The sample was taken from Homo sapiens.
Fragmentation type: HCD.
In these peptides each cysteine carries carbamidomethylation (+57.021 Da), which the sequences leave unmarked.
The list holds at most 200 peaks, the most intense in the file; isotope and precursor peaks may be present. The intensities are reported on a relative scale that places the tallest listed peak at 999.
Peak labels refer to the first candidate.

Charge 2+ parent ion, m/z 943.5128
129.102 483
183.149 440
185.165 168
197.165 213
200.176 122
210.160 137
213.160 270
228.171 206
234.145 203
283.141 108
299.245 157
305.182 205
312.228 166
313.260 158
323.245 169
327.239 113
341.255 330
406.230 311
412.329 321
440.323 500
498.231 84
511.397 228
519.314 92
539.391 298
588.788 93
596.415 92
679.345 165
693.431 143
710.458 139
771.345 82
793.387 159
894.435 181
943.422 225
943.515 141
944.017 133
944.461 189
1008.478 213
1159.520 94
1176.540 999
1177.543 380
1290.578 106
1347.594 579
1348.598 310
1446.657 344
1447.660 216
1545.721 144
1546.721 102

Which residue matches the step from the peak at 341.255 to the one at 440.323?
The gap amounts to 99.068; the matching residue is valine (V) at residue mass 99.068.

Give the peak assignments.
- y2 +SK, 234.15
- y3 +A, 305.18
- y4 +T, 406.23
- y5 +L, 519.31
- y6 +C, 679.35
- y7 +N, 793.39
- y8 +T, 894.44
- y9 +N, 1008.48
- y11++ +PA, 588.79
- b2 +KV, 228.17
- b3 +I, 341.26
- b4 +V, 440.32
- b5 +V, 539.39
- b6 +G, 596.42
- b7 +N, 710.46
- y1-H2O, 129.10
- b2-H2O, 210.16
- b3-H2O, 323.25
- b7-NH3, 693.43
- a2, 200.18
- a3, 313.26
- a4, 412.33
- a5, 511.40
- precursor++, 943.52
- int VI-CO, 185.17
- int VI, 213.16
- int NPA, 283.14
- int VIV, 312.23
- int PANTN, 498.23
- precursor++ 13C, 944.02

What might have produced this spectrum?
KVIVVGNPANTNCLTASK (prob. 99%)

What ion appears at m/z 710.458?
What appears at m/z 710.458 is b7, namely the first 7 residues (KVIVVGN), charge 1+.